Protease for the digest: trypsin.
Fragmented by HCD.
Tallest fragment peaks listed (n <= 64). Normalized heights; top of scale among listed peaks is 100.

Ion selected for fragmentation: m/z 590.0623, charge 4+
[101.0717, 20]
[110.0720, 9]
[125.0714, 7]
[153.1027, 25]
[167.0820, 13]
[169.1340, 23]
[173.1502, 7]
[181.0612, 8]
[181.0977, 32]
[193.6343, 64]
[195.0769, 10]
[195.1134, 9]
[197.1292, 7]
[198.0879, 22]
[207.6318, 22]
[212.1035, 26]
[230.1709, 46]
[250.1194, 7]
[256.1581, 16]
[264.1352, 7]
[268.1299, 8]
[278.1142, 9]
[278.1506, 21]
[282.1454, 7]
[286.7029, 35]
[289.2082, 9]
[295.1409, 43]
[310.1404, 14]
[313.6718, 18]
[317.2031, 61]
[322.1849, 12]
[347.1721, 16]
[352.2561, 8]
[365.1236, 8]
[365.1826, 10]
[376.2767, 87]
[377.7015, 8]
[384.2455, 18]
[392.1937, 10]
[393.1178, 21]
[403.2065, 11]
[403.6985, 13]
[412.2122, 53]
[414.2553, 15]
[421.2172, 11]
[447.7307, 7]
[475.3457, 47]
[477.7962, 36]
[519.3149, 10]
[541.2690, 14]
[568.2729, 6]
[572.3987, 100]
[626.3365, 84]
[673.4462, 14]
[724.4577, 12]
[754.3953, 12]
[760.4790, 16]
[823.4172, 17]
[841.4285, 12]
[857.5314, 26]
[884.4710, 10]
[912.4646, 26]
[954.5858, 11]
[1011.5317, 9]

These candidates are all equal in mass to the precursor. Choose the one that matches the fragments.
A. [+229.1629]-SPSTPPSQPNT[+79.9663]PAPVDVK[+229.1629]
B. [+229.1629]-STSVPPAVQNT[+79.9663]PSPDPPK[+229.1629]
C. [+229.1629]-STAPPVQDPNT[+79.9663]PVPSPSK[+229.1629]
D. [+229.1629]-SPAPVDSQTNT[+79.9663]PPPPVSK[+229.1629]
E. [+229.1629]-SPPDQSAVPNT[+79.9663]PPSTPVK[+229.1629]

Option: E; peptide: [+229.1629]-SPPDQSAVPNT[+79.9663]PPSTPVK[+229.1629].

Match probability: 99%
Annotated peaks: imm Q at 101.0717, internal VP-CO at 169.1340, internal PP at 195.1134, internal VP at 197.1292, internal PN at 212.1035, cleaved tag at 230.1709, internal PPS-H2O at 264.1352, internal PPS at 282.1454, y3++ at 286.7029, a1 at 289.2082, internal PPD at 310.1404, b1 at 317.2031, y1 at 376.2767, internal PNT[+79.9663] at 393.1178, b2 at 414.2553, y2 at 475.3457, y7++ at 477.7962, y8-H3PO4++ at 519.3149, y3 at 572.3987, b4 at 626.3365, y4 at 673.4462, b5 at 754.3953, y5 at 760.4790, b6-H2O at 823.4172, b6 at 841.4285, y6 at 857.5314, a7 at 884.4710, b7 at 912.4646, y7 at 954.5858, b8 at 1011.5317